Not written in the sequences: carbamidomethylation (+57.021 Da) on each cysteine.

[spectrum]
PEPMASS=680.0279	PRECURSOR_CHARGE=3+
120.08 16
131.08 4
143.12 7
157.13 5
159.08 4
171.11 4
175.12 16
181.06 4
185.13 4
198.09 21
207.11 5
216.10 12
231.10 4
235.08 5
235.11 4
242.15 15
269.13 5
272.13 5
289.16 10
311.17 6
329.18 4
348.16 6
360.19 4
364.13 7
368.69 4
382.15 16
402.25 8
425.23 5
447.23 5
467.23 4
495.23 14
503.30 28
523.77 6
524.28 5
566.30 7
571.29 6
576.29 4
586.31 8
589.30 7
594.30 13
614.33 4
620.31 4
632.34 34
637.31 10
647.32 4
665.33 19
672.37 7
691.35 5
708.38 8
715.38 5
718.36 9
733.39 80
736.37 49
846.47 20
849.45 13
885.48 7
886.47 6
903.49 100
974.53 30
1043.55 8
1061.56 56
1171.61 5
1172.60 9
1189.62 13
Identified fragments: 175.12 y1, 289.16 y2, 402.25 y3, 503.30 y4, 632.34 y5, 733.39 y6, 846.47 y7, 903.49 y8, 974.53 y9, 1061.56 y10, 1189.62 y11, 235.11 b2, 382.15 b3, 495.23 b4, 594.30 b5, 665.33 b6, 736.37 b7, 849.45 b8, 272.13 y2-NH3, 614.33 y5-H2O, 715.38 y6-H2O, 885.48 y8-H2O, 1043.55 y10-H2O, 1171.61 y11-H2O, 1172.60 y11-NH3, 586.31 y11-H2O++, 364.13 b3-H2O, 576.29 b5-H2O, 647.32 b6-H2O, 672.37 b7-CH4SO, 718.36 b7-H2O, 207.11 a2, 467.23 a4, 708.38 a7, 131.08 internal SA-CO, 143.12 internal VA-CO, 157.13 internal AI-CO, 159.08 internal SA, 171.11 internal VA, 185.13 internal AI, 198.09 internal QS-H2O, 216.10 internal QS, 231.10 internal TE, 235.08 internal SM(+15.99), 242.15 internal IQ, 311.17 internal IQS-H2O, 329.18 internal IQS, 348.16 internal SM(+15.99)L, 360.19 internal M(+15.99)LV, 447.23 internal SM(+15.99)LV, 120.08 immonium F
Call: FSM(+15.99)LVAAIQSAGLTETLNR [very high]
PTMs: oxidation on M3; Elemental formula: C88H148N24O29S; Precursor error: +2.6 ppm; Share of listed intensity explained: 91%; Cleavages seen: 17 of 18; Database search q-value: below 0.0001; Source protein: Transforming growth factor-beta-induced protein ig-h3 (TGFBI, Q15582); Species: Homo sapiens

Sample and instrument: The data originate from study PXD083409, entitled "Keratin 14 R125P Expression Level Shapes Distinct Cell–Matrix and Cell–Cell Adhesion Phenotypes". The sample analysed here came from Homo sapiens. Cells grown 72 h, crosslinked with DTBP, lysed in RIPA, cell bodies washed off, adhesion complexes scraped, acetone-precipitated, in-gel trypsin digested; nanoLC-MS/MS (UltiMate 3000, Q Exactive HF, 60 min gradient), Mascot/Scaffold spectral counting. Experimental condition: material: integrin adhesion complexes from keratinocytes; time: 72 h culture; extract: DTBP-crosslinked integrin adhesion complex isolation, in-gel trypsin digestion. The proteins underwent trypsin digestion. The instrument used was Q Exactive HF.